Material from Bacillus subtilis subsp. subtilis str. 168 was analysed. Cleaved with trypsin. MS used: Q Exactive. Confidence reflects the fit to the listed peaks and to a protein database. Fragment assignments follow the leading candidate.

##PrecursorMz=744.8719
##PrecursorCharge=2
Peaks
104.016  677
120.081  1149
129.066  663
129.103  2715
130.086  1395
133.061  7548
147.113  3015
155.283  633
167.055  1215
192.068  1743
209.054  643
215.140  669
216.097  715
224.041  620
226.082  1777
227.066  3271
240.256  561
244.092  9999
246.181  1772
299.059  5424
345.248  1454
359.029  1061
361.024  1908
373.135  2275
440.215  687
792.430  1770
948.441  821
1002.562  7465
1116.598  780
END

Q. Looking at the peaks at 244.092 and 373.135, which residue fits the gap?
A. Difference 129.043, in line with glutamate (E) (residue mass 129.043).

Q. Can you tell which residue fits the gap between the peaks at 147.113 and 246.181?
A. A difference of 99.068 is observed; it matches valine (V), residue mass 99.068.

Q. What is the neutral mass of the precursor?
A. First m/z − 1.00728, then × 2: 1487.729 Da.

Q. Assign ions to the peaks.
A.
147.113: y1
246.181: y2
345.248: y3
792.430: y7
1002.562: y9
1116.598: y10
244.092: b2
373.135: b3
129.103: y1-H2O
130.086: y1-NH3
226.082: b2-H2O
227.066: b2-NH3
216.097: a2
440.215: internal PLND
120.081: immonium F

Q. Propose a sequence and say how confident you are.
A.
1. DQENPLNDAFVVK | 99%

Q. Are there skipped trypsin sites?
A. Zero missed sites.